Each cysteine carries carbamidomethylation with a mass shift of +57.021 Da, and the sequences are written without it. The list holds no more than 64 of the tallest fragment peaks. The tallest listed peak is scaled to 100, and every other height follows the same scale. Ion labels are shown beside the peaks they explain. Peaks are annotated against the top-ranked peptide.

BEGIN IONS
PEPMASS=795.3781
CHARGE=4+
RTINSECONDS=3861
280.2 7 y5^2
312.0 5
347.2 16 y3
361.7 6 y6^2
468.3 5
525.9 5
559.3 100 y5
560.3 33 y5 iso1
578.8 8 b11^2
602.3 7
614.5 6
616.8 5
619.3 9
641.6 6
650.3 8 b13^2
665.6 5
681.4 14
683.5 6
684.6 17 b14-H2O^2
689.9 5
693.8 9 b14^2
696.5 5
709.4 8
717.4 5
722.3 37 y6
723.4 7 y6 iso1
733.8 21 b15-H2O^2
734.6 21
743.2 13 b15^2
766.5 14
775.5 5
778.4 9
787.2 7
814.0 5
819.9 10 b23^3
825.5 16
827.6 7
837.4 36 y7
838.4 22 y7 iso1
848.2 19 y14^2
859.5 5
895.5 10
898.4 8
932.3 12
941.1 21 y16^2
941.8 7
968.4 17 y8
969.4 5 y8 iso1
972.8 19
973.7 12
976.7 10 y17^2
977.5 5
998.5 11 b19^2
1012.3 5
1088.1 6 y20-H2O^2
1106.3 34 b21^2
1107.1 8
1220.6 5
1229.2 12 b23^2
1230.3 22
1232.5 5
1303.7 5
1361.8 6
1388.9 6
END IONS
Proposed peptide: LAETGHDYVGLAASVPHYLSEMDYPDATR
Est. probability: 0.90
Chemical formula: C140H208N36O47S; Explained intensity: 60%; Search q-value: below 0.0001; Protein's organism: Cutibacterium granulosum; Order not fixed by the main ion series: L1-L11, P16-L19, S20-E21, P25-D26, A27-R29

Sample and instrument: Species: Cutibacterium granulosum DSM 20700. Digest: trypsin. Peptides were fragmented with CID and the spectra were recorded on Orbitrap Fusion Lumos. Low-resolution MS/MS; allow 0.5 m/z on fragment masses.